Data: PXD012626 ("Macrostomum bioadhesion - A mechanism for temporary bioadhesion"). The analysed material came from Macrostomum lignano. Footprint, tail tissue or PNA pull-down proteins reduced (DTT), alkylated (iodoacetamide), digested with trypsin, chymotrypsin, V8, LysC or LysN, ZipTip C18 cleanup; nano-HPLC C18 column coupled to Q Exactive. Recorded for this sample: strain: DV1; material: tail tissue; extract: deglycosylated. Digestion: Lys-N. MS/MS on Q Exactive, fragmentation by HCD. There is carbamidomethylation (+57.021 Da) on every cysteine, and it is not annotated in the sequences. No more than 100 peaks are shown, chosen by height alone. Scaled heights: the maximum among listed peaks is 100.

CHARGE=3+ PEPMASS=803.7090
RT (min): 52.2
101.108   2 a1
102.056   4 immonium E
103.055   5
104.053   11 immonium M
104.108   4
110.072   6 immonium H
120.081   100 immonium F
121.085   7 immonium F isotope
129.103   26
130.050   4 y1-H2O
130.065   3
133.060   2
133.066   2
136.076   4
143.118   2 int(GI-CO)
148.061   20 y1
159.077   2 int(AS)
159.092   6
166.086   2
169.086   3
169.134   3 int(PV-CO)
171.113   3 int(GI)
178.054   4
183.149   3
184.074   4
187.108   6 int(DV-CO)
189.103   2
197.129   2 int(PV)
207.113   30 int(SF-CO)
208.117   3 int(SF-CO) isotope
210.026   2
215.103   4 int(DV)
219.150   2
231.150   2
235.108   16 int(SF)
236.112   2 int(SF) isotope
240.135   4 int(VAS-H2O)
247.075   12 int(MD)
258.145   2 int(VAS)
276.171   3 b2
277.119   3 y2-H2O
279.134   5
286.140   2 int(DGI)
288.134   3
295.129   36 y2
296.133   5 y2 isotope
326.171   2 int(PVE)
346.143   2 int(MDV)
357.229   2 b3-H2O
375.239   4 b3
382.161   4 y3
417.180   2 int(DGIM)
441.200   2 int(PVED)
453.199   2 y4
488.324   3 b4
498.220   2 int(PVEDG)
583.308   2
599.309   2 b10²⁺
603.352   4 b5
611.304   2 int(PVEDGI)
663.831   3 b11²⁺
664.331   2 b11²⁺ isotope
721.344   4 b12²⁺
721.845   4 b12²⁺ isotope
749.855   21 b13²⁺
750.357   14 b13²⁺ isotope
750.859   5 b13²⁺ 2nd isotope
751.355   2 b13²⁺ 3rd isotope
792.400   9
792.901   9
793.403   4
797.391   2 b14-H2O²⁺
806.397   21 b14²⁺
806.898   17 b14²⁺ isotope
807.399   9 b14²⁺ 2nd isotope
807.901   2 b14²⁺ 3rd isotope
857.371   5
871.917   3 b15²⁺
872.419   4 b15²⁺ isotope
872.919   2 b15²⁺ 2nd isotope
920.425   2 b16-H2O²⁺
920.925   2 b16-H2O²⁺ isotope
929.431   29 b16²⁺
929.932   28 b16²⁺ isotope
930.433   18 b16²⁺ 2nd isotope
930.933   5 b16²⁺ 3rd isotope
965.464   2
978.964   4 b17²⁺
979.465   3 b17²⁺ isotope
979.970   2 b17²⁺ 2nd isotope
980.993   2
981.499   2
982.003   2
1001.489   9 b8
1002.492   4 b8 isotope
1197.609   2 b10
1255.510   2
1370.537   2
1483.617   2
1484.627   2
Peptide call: KFVIDCTHPVEDGIMDVASFE [0.50]; alternatively KFVLDCTHPVEDGIMDVASFE [0.50]
These differ only by I and L, which have the same mass.